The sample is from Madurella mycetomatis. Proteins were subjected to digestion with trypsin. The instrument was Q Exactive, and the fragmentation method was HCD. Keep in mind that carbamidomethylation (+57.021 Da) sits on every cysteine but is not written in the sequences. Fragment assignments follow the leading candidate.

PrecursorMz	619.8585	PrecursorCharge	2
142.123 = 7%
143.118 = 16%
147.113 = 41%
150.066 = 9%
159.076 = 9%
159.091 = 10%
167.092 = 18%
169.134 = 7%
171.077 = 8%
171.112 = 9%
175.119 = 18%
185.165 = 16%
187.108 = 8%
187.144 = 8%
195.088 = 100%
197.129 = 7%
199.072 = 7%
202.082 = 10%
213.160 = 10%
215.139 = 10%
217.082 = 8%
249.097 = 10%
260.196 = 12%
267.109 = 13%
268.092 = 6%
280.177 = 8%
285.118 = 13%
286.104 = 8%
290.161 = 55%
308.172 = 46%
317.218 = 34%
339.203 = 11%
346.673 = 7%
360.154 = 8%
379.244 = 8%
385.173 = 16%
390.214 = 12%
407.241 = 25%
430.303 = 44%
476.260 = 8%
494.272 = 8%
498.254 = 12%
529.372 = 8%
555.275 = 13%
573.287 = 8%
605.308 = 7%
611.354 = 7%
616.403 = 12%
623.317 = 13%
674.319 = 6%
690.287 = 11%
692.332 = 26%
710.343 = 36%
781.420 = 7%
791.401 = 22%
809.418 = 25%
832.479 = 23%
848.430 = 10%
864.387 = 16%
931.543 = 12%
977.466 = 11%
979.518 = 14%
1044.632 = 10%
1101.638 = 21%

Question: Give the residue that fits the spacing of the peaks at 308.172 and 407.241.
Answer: The peaks are 99.069 apart, matching valine (V) with residue mass 99.068.

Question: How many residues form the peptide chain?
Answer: Its length is 12 residues.

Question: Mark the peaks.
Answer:
147.113: y1 +K
260.196: y2 +L
317.218: y3 +G
430.303: y4 +L
529.372: y5 +V
616.403: y6 +S
832.479: y8 +SE
931.543: y9 +V
1044.632: y10 +L
195.088: b2 +HG
308.172: b3 +L
407.241: b4 +V
494.272: b5 +S
623.317: b6 +E
710.343: b7 +S
809.418: b8 +V
979.518: b10 +LG
290.161: b3-H2O
476.260: b5-H2O
605.308: b6-H2O
692.332: b7-H2O
346.673: b7-H2O²⁺
791.401: b8-H2O
167.092: a2
280.177: a3
379.244: a4
781.420: a8
143.118: int. GL-CO
171.112: int. GL
185.165: int. LV-CO
187.108: int. VS
199.072: int. SE-H2O
213.160: int. LV
217.082: int. SE

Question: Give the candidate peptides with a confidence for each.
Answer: HGLVSESVLGLK, probability 99%

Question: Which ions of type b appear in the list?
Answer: b2, b3, b4, b5, b6, b7, b8 and b10.